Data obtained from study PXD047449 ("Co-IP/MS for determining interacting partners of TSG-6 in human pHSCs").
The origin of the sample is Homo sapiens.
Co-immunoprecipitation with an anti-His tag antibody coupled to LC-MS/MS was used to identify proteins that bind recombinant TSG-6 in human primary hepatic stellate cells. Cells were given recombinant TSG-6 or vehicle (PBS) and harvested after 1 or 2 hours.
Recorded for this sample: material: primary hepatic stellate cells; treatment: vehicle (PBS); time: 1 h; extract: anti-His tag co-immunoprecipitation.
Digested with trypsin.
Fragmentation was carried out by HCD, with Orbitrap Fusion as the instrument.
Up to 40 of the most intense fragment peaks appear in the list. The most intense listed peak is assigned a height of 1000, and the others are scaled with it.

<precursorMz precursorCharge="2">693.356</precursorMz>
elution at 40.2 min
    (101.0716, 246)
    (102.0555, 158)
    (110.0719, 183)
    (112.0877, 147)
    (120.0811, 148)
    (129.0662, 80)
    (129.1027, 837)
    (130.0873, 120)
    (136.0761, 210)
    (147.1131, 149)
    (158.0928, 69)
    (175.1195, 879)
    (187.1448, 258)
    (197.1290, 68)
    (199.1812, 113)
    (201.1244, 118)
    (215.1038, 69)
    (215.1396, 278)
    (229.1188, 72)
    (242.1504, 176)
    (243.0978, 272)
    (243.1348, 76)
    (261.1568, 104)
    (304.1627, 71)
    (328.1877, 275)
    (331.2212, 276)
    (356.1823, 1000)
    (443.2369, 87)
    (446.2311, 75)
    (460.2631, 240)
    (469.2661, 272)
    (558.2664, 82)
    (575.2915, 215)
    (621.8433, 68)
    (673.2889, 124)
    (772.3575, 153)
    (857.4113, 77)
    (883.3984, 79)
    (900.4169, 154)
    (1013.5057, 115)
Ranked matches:
* [+27.9949]-DVLLQVDDERR 90%
Theoretical neutral mass: 1384.6947 Da; Matched intensity: 62%; Backbone bonds with an ion: 8 of 10; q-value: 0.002; Source protein: Myosin-9 (MYH9, P35579); Species: Homo sapiens
Annotated peaks:
175.1195	y1
331.2212	y2
460.2631	y3
575.2915	y4
621.8433	y10^2
243.0978	b2
356.1823	b3
469.2661	b4
158.0928	y1-NH3
443.2369	y3-NH3
558.2664	y4-NH3
673.2889	y5-NH3
772.3575	y6-NH3
900.4169	y7-NH3
1013.5057	y8-NH3
215.1038	a2
328.1877	a3
242.1504	int LQ
101.0716	immonium Q
102.0555	immonium E
112.0877	immonium R-NH3